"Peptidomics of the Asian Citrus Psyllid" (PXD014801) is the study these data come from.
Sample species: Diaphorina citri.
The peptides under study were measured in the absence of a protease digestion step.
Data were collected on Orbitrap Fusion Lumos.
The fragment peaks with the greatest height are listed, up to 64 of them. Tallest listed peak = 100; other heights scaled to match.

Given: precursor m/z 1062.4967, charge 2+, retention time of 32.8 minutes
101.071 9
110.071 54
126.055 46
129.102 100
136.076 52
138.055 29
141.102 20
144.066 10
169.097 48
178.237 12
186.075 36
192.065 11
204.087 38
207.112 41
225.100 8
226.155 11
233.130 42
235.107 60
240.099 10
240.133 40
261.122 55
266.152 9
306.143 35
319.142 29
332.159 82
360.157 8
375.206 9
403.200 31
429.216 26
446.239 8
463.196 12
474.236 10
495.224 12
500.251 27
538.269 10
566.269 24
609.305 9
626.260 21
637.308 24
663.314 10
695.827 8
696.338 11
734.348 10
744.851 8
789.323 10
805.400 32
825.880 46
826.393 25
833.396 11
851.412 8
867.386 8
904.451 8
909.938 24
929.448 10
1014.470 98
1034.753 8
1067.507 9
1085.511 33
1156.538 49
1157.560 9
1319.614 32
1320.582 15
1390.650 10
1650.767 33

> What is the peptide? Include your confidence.
AYAPAPYAYAAPKYYGSHY
Assignment confidence: 99%
Close rivals: none found

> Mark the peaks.
319.142 y2
463.196 y4
626.260 y5
789.323 y6
1014.470 y8
1085.511 y9
1156.538 y10
1319.614 y11
1390.650 y12
695.827 y12++
1650.767 y14
825.880 y14++
909.938 y16++
235.107 b2
306.143 b3
403.200 b4
474.236 b5
734.348 b7
805.400 b8
1067.507 y9-H2O
851.412 b16-NH3++
207.112 a2
375.206 a4
446.239 a5
141.102 internal-AP-CO
169.097 internal-AP
225.100 internal-SH
226.155 internal-PK
240.133 internal-APA
266.152 internal-PAP
332.159 internal-YAP
429.216 internal-PAPY
495.224 internal-PYAY
500.251 internal-PAPYA
609.305 internal-PKYYG
663.314 internal-PAPYAY
696.338 internal-PKYYGS
110.071 H immonium
136.076 Y immonium

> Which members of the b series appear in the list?
b2, b3, b4, b5, b7 and b8.